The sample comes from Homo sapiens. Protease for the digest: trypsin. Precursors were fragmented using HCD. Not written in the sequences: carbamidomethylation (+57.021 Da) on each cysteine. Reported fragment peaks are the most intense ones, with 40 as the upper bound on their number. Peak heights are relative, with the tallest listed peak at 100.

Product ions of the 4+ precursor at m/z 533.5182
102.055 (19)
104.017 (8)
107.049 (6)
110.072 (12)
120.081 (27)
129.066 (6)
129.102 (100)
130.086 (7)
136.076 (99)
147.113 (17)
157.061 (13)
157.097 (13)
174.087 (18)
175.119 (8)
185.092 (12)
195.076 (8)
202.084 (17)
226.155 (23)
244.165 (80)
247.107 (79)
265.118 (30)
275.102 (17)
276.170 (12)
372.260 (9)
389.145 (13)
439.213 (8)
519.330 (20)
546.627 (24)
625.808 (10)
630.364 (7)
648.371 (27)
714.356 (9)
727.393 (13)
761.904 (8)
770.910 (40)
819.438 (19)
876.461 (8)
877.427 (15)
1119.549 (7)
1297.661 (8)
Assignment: EYNSPSFRPEYIEFKPK (0.99)
Elemental formula: C100H143N23O29
Precursor mass error: +0.7 ppm
Bond coverage: 8 of 16
Taxon: Homo sapiens
Measured neutral mass: 2130.044 Da
Residues whose order the peaks leave open: E1-S4, F7-I12
What each peak is: y1+ at 147.11, y2+ at 244.17, y3+ at 372.26, y4+ at 519.33, y5+ at 648.37, y11++ at 727.39, y12++ at 770.91, y13++ at 819.44, y13+++ at 546.63, y1-H2O+ at 129.10, y1-NH3+ at 130.09, y2-H2O+ at 226.16, y5-H2O+ at 630.36, y12-H2O++ at 761.90, b2-H2O+ at 275.10, b3-H2O+ at 389.15, a1+ at 102.06, a2+ at 265.12, SP-CO internal at 157.10, NS-CO internal at 174.09, SP internal at 185.09, NS internal at 202.08, FK internal at 276.17, PSFRPE internal at 714.36, immonium F at 120.08, immonium Y at 136.08